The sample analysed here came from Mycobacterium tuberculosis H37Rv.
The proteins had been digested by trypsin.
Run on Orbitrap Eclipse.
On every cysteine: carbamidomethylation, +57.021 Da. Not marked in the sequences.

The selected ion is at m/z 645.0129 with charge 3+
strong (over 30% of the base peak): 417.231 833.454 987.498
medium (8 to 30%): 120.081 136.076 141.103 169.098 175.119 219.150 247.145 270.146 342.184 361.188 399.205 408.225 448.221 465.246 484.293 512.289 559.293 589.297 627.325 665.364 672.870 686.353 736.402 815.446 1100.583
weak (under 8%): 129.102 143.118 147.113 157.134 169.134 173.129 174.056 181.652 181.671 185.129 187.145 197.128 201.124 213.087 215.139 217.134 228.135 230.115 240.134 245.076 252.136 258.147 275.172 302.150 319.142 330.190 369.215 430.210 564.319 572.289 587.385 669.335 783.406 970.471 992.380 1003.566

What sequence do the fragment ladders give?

Taking the precursor at m/z 645.0129 with its charge of 3+, we get a neutral mass of 1932.017 Da.

y ions read from the C-terminal end; the starting point is water plus a proton (19.018):
y1 147.113: +128.095 = K
y2 275.172: +128.059 = Q
y3 465.246: +190.074 = W(+3.99)
y4 564.319: +99.073 = V
y5 665.364: +101.045 = T
y6 736.402: +71.038 = A
y7 833.454: +97.052 = P
y9 1003.566: +170.112 = perhaps A + V, or G + L/I (order unknown)
Subtracting the last y ion from MH+: 929.46 = residues not identified by this step

b ions: N-terminus first, starting mass one proton (1.007):
b2 247.145: +246.138 = perhaps F + V (order unknown)
b3 361.188: +114.043 = N
b5 589.297: +228.109 = perhaps D + L/I, or E + V, or M + P (order unknown)
b6 686.353: +97.056 = P
b7 783.406: +97.053 = P
b9 987.498: +204.092 = perhaps F + G (order unknown)
b10 1100.583: +113.085 = L/I

Across the two ladders, b 783.406 to the complement of y 1003.566: 147.06 = F
Across the two ladders, b 987.498 to the complement of y 1003.566: 57.03 = G

The steps fix <gap 246.138>N<gap 228.109>PPFGLPATVW[+3.9949]QK, where a mass stands for residues that they leave open. Read L as L or I.

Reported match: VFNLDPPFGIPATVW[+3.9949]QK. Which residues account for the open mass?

VF weighs 246.137, for the gap of 246.138.
LD weighs 228.111, for the gap of 228.109.
Peptide mass: 1932.015 Da (calculated).

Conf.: probable
Fragment annotation: {"147.113": "y1", "275.172": "y2", "465.246": "y3", "564.319": "y4", "665.364": "y5", "736.402": "y6", "833.454": "y7", "417.231": "y7^2", "1003.566": "y9", "672.870": "y12^2", "247.145": "b2", "361.188": "b3", "589.297": "b5", "686.353": "b6", "783.406": "b7", "987.498": "b9", "1100.583": "b10", "129.102": "y1-H2O", "258.147": "y2-NH3", "448.221": "y3-NH3", "815.446": "y7-H2O", "408.225": "y7-H2O^2", "970.471": "b9-NH3", "219.150": "a2", "141.103": "int PA-CO", "169.098": "int PA", "173.129": "int TV-CO", "201.124": "int TV", "213.087": "int DP", "228.135": "int NL", "252.136": "int PAT-H2O", "270.146": "int PAT", "302.150": "int PFG", "319.142": "int W[+3.9949]Q", "342.184": "int PPF", "369.215": "int PATV", "399.205": "int PPFG", "512.289": "int PPFGI", "559.293": "int PATVW[+3.9949]", "120.081": "immonium F"}